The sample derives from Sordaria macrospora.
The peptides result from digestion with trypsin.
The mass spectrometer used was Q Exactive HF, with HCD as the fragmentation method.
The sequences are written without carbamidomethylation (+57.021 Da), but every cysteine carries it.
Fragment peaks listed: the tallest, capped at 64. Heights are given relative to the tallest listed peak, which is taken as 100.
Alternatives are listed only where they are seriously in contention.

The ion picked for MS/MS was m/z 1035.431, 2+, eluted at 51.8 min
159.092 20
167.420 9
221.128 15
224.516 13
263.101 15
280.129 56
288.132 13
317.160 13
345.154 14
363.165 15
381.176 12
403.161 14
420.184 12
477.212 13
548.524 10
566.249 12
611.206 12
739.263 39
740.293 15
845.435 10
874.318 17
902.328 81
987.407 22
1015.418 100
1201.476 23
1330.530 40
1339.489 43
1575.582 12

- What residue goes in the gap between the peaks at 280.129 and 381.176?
  With a residue mass of 101.048, threonine (T) matches the gap of 101.047.

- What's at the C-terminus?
  Asparagine (N)

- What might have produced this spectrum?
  {"HNDDEQYIWESSAGGTFN": "near certain"}

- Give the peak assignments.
  280.129: y2 +FN, 381.176: y3 +T, 566.249: y6 +AGG, 611.206: b5, 739.263: b6 +Q, 902.328: b7 +Y, 1015.418: b8 +I, 1201.476: b9 +W, 1330.530: b10 +E, 263.101: y2-17, 363.165: y3-18, 420.184: y4-18, 477.212: y5-18, 403.161: int(WES), 159.092: immonium W

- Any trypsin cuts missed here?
  Missed sites: 0.

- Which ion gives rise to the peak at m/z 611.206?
  The m/z 611.206 peak is b5, meaning the first 5 residues (HNDDE), charge 1+.

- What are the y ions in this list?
  y2, y3 and y6.